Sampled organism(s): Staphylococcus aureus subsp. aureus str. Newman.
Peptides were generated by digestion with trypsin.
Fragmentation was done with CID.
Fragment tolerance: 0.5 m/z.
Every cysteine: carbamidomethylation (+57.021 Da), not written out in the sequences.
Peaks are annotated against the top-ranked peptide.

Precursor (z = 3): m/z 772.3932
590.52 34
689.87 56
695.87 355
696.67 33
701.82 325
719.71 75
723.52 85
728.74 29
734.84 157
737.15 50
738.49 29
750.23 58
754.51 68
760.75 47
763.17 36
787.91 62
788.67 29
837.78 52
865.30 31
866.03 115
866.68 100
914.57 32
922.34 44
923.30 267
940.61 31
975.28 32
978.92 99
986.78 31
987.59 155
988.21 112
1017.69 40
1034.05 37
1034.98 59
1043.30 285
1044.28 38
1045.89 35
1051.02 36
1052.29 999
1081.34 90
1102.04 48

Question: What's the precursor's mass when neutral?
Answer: Applying (m/z − 1.00728) × 3 yields 2314.158 Da.

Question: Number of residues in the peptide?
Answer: 20 residues in total.

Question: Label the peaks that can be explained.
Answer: 1052.29: y(18)²⁺; 695.87: y(18)-H2O³⁺; 701.82: y(18)³⁺; 923.30: y(16)²⁺; 734.84: y(19)³⁺; 987.59: y(17)²⁺; 866.03: y(15)²⁺; 978.92: y(17)-H2O²⁺ or y(17)-NH3²⁺; 1081.34: b(19)²⁺; 723.52: y(12)²⁺; 787.91: y(13)²⁺; 590.52: y(10)²⁺; 940.61: b(16)²⁺

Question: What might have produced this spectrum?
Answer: LVEENGVEHEGELDR[Label:13C(6)15N(4)]YPLAK[Label:13C(6)15N(2)]
Confidence: very strong, 99%

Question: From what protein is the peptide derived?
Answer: DNA-directed RNA polymerase subunit beta (rpoB, A6QEJ4), residues 694 to 713.

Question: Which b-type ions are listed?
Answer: b16 and b19.

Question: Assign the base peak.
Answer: The peak at m/z 1052.29 belongs to y(18)²⁺, i.e. the last 18 residues (EENGVEHEGELDRYPLAK), charge 2+.

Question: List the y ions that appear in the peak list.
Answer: y10, y12, y13, y15, y16, y17, y18 and y19.